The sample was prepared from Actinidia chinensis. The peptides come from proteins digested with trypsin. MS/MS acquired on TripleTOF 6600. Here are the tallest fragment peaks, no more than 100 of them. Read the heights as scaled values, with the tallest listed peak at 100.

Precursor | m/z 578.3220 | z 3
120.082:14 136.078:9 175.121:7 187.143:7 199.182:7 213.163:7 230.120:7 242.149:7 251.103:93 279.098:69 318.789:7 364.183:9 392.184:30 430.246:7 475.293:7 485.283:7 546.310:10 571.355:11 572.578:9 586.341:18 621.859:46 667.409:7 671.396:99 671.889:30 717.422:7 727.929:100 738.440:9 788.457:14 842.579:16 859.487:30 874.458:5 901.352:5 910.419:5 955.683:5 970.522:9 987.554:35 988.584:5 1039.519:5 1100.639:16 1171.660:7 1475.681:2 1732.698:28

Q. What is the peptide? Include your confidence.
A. DYIVAAIQAAIEEAKK
Est. probability: 99%

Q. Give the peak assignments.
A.
- 475.293: y4
- 717.422: y6 +IE
- 788.457: y7 +A
- 859.487: y8 +A
- 430.246: y8(2+)
- 987.554: y9 +Q
- 1100.639: y10 +I
- 1171.660: y11 +A
- 586.341: y11(2+)
- 621.859: y12(2+) +A
- 671.396: y13(2+) +V
- 727.929: y14(2+) +I
- 279.098: b2 +DY
- 392.184: b3 +I
- 874.458: b8
- 970.522: y9-NH3
- 485.283: y9-H2O(2+)
- 251.103: a2
- 364.183: a3
- 213.163: int. IV
- 242.149: int. IQ
- 136.078: Imm-Y